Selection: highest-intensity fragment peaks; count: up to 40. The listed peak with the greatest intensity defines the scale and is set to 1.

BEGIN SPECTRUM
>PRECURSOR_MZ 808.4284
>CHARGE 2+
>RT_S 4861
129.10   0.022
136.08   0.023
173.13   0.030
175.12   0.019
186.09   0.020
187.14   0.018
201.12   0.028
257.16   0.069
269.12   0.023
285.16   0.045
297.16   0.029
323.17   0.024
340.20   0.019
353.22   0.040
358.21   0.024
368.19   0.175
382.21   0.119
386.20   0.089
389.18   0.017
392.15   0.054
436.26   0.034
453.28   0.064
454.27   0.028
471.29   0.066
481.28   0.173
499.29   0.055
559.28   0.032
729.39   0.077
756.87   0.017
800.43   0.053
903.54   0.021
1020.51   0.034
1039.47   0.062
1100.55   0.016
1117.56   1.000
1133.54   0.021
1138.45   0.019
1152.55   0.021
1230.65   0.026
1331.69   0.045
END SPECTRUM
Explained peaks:
ion	m/z
y1+	175.12
y7+	729.39
y8+	800.43
y10+	1020.51
y11+	1117.56
y11++	559.28
y12+	1230.65
y13+	1331.69
b3+	186.09
b4+	285.16
b5+	386.20
b6+	499.29
b5-H2O+	368.19
b6-H2O+	481.28
a4+	257.16
a5+	358.21
a6+	471.29
int VT-CO	173.13
int VT	201.12
int PGYA	389.18
immonium Y	136.08
Sequences that fit:
* AGGVTIPGYAPATGVER - 0.99
Cleavages seen: 8 of 16
Measured neutral mass: 1614.842 Da
Specificity: one end was not made by the enzyme
Stretches of unproven order: A1-G3, G8-Y9, P11-E16

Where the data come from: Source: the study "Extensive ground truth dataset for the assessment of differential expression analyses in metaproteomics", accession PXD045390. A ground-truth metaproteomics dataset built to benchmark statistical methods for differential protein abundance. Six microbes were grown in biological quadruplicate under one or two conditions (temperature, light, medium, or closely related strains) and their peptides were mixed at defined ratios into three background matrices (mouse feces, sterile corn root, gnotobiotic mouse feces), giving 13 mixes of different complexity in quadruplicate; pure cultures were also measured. Digestion protease: trypsin. The mass spectrometer used was Orbitrap Exploris 480, with HCD as the fragmentation method.